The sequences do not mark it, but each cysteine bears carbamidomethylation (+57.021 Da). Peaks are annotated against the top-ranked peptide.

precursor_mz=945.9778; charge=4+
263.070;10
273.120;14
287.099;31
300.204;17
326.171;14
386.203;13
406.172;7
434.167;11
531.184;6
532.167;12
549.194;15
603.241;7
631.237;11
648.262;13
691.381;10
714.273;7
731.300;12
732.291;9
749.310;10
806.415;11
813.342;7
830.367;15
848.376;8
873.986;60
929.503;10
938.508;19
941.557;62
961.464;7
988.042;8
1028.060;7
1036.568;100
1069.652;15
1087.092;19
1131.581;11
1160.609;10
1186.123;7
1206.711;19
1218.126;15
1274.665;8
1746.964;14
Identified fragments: int DM[Oxidation] (263.07), int SNA (273.12), b3 (287.10), int PVE (326.17), int ISNA (386.20), a4 (406.17), b4 (434.17), b5-H2O (531.18), b5-NH3 (532.17), b5 (549.19), b6-NH3 (631.24), b6 (648.26), y18+++ (691.38), b7-H2O (731.30), b7-NH3 (732.29), b7 (749.31), b8-H2O (830.37), b8 (848.38), y15++ (873.99), y16-H2O++ (929.50), y16++ (938.51), y8 (941.56), b9 (961.46), y17++ (988.04), y18-NH3++ (1028.06), y18++ (1036.57), y9 (1069.65), y19++ (1087.09), y20++ (1160.61), y21-CH4SO++ (1186.12), y10 (1206.71), y21++ (1218.13), y22++ (1274.67), y15 (1746.96)
Call: DGNFDVTVISNALDM[Oxidation]TPVEPSEQVHKPISWLIGR
Chance of being right: 99%
Elemental formula: C167H262N44O54S
Calculated monoisotopic mass: 3779.8829 Da
Precursor error: -0.2 ppm
Backbone bonds with an ion: 18 of 33
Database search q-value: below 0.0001
Stretches of unproven order: D1-N3, S10-A12, P20-V24, P27-R34

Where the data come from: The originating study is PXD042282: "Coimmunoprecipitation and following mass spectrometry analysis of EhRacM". Species sampled: Entamoeba histolytica HM-1:IMSS. Experimental condition: strain: HM-1:IMSS; material: trophozoites; genotype: empty vector (pEhEx-HA mock); treatment: DSP crosslinking; medium: BIS medium; extract: anti-HA co-immunoprecipitation eluate. The digestion used trypsin. MS instrument: Orbitrap Fusion Lumos.